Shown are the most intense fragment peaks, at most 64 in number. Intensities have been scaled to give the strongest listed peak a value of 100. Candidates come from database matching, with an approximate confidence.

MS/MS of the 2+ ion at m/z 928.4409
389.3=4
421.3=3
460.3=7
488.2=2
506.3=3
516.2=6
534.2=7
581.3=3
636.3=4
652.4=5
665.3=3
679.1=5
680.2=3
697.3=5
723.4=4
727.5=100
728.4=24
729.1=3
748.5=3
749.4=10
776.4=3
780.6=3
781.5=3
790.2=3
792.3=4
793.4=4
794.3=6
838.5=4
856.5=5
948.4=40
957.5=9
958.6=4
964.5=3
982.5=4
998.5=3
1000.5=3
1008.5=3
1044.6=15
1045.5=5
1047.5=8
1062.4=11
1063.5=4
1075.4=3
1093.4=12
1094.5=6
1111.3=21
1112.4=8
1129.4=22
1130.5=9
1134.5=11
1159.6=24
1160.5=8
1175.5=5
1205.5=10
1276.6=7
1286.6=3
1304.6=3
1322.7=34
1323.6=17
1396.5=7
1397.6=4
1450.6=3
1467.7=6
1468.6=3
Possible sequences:
#1 GTM(+15.99)DIYDSTEPGLALTR (0.99)
Modified residues: oxidation on M3
Elemental formula: C78H126N20O30S
Calculated monoisotopic mass: 1854.8669 Da
Bonds covered: 8 of 16
Neutral mass: 1854.867 Da
Annotated peaks:
389.3=4 "y3"
421.3=3 "?"
460.3=7 "y4"
488.2=2 "?"
506.3=3 "a5"
516.2=6 "b5-H2O"
534.2=7 "b5"
581.3=3 "?"
636.3=4 "?"
652.4=5 "?"
665.3=3 "?"
679.1=5 "?"
680.2=3 "?"
697.3=5 "b6"
723.4=4 "?"
727.5=100 "y7"
728.4=24 "y7 13C"
729.1=3 "?"
748.5=3 "?"
749.4=10 "?"
776.4=3 "?"
780.6=3 "?"
781.5=3 "?"
790.2=3 "?"
792.3=4 "?"
793.4=4 "?"
794.3=6 "b7-H2O"
838.5=4 "y8-H2O"
856.5=5 "y8"
948.4=40 "?"
957.5=9 "y9"
958.6=4 "y9 13C"
964.5=3 "?"
982.5=4 "b9-H2O"
998.5=3 "?"
1000.5=3 "b9"
1008.5=3 "?"
1044.6=15 "y10"
1045.5=5 "y10 13C"
1047.5=8 "?"
1062.4=11 "?"
1063.5=4 "?"
1075.4=3 "?"
1093.4=12 "?"
1094.5=6 "?"
1111.3=21 "b10-H2O"
1112.4=8 "b10-H2O 13C"
1129.4=22 "b10"
1130.5=9 "b10 13C"
1134.5=11 "?"
1159.6=24 "y11"
1160.5=8 "y11 13C"
1175.5=5 "?"
1205.5=10 "?"
1276.6=7 "?"
1286.6=3 "?"
1304.6=3 "y12-H2O"
1322.7=34 "y12"
1323.6=17 "y12 13C"
1396.5=7 "b13"
1397.6=4 "b13 13C"
1450.6=3 "?"
1467.7=6 "b14"
1468.6=3 "b14 13C"

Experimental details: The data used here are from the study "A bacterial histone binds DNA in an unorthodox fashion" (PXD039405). Experimental condition: organism: Bdellovibrio bacteriovorus; material: cells; extract: sucrose gradient top fraction (soluble cytosolic proteins); method: LTQ Orbitrap Velos, CID, 120 min stepped gradient. Digestion was done with trypsin. Method used for fragmentation: CID. The fragment scans are low resolution (about ±0.5 m/z).